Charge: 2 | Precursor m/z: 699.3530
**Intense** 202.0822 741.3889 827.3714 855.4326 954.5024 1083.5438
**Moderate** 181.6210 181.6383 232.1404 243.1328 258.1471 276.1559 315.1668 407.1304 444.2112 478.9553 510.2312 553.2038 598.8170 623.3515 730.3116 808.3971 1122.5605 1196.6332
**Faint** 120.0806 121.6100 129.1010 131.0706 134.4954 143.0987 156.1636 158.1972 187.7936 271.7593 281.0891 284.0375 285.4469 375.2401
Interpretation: SNIEVNPRPDEK
Reliability: confident, 99%
PTMs: none; Elemental formula: C58H96N18O22; Theoretical neutral mass: 1396.6947 Da; Termini: one end was not made by the enzyme; Order not fixed by the main ion series: S1-N2, P7-D10, E11-K12
Matched peaks:
y1-H2O+: 129.1010
b2+: 202.0822
internal IE: 243.1328
y2-H2O+: 258.1471
y2+: 276.1559
b3+: 315.1668
b4+: 444.2112
y10++: 598.8170
y6+: 741.3889
y7+: 855.4326
y8+: 954.5024
y9+: 1083.5438
b10+: 1122.5605
y10+: 1196.6332

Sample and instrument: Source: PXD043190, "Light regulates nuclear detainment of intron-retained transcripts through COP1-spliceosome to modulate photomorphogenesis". The sample originates from Arabidopsis thaliana. Peptides were generated by digestion with trypsin. The fragmentation method was HCD, and the measurements were made on Orbitrap Fusion.